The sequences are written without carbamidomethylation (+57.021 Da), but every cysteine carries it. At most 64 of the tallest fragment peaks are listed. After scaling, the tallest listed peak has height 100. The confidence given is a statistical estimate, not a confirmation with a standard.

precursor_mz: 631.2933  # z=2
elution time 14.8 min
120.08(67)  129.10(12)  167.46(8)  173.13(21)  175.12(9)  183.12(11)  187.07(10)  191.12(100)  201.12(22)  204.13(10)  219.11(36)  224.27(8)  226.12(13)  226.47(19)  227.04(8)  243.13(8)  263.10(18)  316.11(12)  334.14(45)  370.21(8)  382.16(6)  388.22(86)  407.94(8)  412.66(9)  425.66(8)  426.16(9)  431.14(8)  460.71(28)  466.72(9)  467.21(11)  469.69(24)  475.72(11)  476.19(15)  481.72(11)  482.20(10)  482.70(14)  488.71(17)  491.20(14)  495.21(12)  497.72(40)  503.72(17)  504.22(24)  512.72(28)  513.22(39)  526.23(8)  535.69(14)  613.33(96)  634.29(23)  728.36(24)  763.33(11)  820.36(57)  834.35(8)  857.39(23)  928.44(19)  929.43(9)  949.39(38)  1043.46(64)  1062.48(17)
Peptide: AFDAEDPQPSGK 90%
Modifications: none
Monoisotopic mass: 1260.5622 Da
Share of listed intensity explained: 50%
Bond coverage: 7 of 11
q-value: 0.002
Observed mass: 1260.572 Da
Order not shown by the fragments: A1-F2, P7-Q8, P9-S10, G11-K12
Peak annotations:
120.08 imm. F
129.10 y1-H2O
187.07 internal DA
191.12 a2
204.13 y2
219.11 b2
226.12 internal PQ
263.10 internal FD
316.11 internal DAE
334.14 b3
370.21 y4-H2O
388.22 y4
431.14 internal DAED
613.33 y6
728.36 y7
857.39 y8
928.44 y9
1043.46 y10
Likely co-fragmented peptide: SLLEGEGSSGGGGR/2 at m/z 631.80, with y1 175.12, b2 201.12, y8 634.29, y9 763.33, y10 820.36, y11 949.39, y12 1062.48

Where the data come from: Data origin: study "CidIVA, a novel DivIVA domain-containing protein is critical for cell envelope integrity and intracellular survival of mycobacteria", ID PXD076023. Conditions of this sample: organism: Mycobacterium smegmatis; material: cell lysate immunoprecipitate; treatment: anti-FLAG pull-down; time: 12 h growth. Enzyme used for proteolysis: trypsin. MS instrument: orbitrap | fragmentation: HCD.